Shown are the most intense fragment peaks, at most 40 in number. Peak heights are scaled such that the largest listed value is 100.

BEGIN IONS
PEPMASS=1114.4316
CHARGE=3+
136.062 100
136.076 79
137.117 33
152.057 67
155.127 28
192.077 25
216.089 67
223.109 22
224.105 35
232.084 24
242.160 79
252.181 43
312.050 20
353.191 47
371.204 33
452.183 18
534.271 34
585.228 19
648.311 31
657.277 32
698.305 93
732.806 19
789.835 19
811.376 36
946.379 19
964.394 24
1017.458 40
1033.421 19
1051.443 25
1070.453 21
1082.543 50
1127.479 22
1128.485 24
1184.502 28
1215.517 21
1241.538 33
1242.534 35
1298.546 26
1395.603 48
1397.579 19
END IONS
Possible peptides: {"GYNHGQGSYSYSNSYNS[Phospho]PGGGGGSDYNYESK[Label:13C(6)15N(2)]": "85%", "GYNHGQGSYSYS[Phospho]NSYNSPGGGGGSDYNYESK[Label:13C(6)15N(2)]": "5%", "GYNHGQGSYSYSNS[Phospho]YNSPGGGGGSDYNYESK[Label:13C(6)15N(2)]": "5%"}
Same sequence; the site is what is uncertain.
Mods: phosphorylation on S17 and a heavy SILAC label on K31 | Formula: C132[13C]6H186N37[15N]2O57P | Bond coverage: 13 of 30 | From protein: Interleukin enhancer-binding factor 3 (ILF3, Q12906) | Protein positions: 776-806 | Protein's organism: Homo sapiens | Neutral mass: 3340.273 Da
Labelled peaks (top candidate):
ion	m/z
imm. Y	136.076
y1-H2O+	137.117
y1+	155.127
y2+	242.160
y3-H2O+	353.191
y3+	371.204
int(SYSN)	452.183
y4+	534.271
y5+	648.311
b6+	657.277
y14++	698.305
y15-H3PO4++	732.806
y16-H3PO4++	789.835
y6+	811.376
b9-H2O+	946.379
b9+	964.394
b10-H2O+	1033.421
y9+	1070.453
y10+	1127.479
y10+ iso1	1128.485
y11+	1184.502
y13+	1298.546
y14+	1395.603

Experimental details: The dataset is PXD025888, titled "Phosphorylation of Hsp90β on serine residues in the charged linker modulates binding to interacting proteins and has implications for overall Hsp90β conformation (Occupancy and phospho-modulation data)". The sample material stems from Homo sapiens. Which instrument? Orbitrap Fusion.